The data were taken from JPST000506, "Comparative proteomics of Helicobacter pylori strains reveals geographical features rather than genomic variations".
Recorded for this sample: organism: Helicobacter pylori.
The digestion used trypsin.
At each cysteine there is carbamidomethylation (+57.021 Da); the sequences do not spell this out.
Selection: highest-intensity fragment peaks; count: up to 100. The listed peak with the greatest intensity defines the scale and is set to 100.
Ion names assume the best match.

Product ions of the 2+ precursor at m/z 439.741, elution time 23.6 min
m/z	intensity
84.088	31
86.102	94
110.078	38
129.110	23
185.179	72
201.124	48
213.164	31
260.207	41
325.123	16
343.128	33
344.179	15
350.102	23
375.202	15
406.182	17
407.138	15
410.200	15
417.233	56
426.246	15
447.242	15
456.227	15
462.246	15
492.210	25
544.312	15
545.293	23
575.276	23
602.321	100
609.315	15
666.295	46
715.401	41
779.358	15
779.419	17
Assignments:
mz,ion
260.207,y_2 +LK
462.246,y_4 +SD
609.315,y_5 +M[+15.9949]
666.295,y_6 +G
779.419,y_7 +L
213.164,b_2 +VL
417.233,b_4 +GM[+15.9949]
602.321,y_6-CH4SO
First choice: VLGM[+15.9949]SDLK
Match confidence: confident, 99%
Theoretical neutral mass: 877.4579 Da
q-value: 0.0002